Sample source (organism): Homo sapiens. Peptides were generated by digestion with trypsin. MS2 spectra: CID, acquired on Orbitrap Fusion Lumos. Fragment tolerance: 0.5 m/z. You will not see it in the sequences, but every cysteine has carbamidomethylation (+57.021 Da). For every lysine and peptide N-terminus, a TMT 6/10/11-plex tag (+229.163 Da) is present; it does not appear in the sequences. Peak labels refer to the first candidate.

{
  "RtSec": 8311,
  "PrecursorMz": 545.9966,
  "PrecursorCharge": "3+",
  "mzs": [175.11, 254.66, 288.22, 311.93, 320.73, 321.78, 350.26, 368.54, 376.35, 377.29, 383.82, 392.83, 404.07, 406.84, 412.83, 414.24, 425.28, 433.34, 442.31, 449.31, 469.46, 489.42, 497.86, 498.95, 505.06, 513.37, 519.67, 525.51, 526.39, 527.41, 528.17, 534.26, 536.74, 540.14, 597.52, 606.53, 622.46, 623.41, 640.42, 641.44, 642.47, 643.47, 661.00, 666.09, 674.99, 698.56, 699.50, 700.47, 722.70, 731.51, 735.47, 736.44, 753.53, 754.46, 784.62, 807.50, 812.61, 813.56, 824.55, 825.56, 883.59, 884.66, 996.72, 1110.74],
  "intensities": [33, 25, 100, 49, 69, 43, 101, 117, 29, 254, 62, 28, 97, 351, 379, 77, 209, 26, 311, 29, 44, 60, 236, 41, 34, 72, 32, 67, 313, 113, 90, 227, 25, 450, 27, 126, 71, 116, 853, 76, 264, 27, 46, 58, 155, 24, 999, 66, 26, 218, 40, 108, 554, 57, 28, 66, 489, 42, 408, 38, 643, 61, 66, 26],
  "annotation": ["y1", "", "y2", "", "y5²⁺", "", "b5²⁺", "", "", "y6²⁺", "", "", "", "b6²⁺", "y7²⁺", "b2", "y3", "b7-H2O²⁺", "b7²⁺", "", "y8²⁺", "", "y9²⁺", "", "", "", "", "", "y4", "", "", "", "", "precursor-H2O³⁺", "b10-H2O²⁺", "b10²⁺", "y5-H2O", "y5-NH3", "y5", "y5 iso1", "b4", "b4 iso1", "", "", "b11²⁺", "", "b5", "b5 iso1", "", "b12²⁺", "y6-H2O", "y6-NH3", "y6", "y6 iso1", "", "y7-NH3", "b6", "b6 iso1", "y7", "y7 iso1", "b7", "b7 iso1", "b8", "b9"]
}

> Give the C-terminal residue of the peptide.
R, arginine.

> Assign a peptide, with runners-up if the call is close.
ALLDGLALNTHLR
ID confidence: 99%

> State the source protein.
Capping protein, Arp2/3 and myosin-I linker protein 2 (CARMIL2, Q6F5E8), residues 481 to 493.

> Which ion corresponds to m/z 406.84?
You are looking at b6²⁺ at m/z 406.84, which corresponds to the first 6 residues (ALLDGL), charge 2+.